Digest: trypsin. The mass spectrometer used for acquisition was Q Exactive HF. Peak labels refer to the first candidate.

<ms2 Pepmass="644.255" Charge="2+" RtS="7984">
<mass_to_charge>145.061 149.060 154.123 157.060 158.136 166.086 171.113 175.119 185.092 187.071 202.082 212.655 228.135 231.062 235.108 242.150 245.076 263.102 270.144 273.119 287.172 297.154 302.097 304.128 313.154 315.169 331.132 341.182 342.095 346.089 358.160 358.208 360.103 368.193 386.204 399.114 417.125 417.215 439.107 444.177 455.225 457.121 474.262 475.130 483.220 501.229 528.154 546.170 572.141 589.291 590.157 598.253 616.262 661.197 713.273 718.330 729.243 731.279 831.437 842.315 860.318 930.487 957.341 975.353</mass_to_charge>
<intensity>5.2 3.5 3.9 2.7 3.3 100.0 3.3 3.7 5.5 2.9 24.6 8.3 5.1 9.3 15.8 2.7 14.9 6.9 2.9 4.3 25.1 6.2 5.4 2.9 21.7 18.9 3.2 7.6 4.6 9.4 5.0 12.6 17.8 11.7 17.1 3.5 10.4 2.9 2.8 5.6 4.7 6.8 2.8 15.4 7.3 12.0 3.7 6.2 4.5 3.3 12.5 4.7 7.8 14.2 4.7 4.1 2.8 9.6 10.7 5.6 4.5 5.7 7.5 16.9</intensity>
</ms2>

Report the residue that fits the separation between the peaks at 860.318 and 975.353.
The spacing of 115.035 matches aspartate (D), whose residue mass is 115.027.

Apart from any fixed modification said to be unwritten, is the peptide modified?
None to report.

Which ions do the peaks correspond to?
{"b2": 145.061, "y1": 166.086, "GL internal": 171.113, "AD internal": 187.071, "b3": 202.082, "GGL internal": 228.135, "DD internal": 231.062, "DF-CO internal": 235.108, "GLA internal": 242.150, "DE internal": 245.076, "DF internal": 263.102, "a4": 287.172, "b4-H2O": 297.154, "ADD internal": 302.097, "y2": 313.154, "b4": 315.169, "DDE-H2O internal": 342.095, "DDD internal": 346.089, "a5": 358.208, "DDE internal": 360.103, "b5-H2O": 368.193, "b5": 386.204, "ADDD internal": 417.125, "DDDE internal": 475.130, "b6-H2O": 483.220, "b6": 501.229, "b7-H2O": 598.253, "b7": 616.262, "b8-H2O": 713.273, "b8": 731.279, "b9-H2O": 842.315, "b9": 860.318, "b10-H2O": 957.341, "b10": 975.353}

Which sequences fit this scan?
SGGLADDDEDFF (99%)

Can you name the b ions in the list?
b2, b3, b4, b5, b6, b7, b8, b9 and b10.

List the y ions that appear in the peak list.
y1 and y2.

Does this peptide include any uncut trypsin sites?
No missed cleavages.

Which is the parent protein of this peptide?
Uncharacterized protein (CHLRE_10g452450v5, A0A2K3DB95), residues 1035 to 1046.